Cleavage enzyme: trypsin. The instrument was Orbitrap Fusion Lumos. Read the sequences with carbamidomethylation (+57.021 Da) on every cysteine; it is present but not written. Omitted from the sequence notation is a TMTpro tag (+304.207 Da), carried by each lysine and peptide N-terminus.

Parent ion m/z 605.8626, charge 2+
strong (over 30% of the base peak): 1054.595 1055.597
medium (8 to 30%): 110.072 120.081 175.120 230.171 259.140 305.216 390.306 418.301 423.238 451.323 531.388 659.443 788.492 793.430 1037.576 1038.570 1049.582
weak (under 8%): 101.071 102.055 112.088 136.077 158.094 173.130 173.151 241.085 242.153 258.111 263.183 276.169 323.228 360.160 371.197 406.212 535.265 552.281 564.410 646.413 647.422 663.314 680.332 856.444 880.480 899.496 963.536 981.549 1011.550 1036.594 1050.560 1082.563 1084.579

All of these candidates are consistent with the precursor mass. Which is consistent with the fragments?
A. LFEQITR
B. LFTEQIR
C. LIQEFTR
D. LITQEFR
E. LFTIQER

Answer C: LIQEFTR.

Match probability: 99%
Identified fragments:
175.120	y1
276.169	y2
423.238	y3
552.281	y4
680.332	y5
793.430	y6
418.301	b1
531.388	b2
659.443	b3
788.492	b4
1036.594	b6
158.094	y1-NH3
259.140	y2-NH3
406.212	y3-NH3
535.265	y4-NH3
663.314	y5-NH3
390.306	a1
371.197	internal IQE
101.071	imm. Q
102.055	imm. E
112.088	imm. R-NH3
120.081	imm. F
305.216	tag ion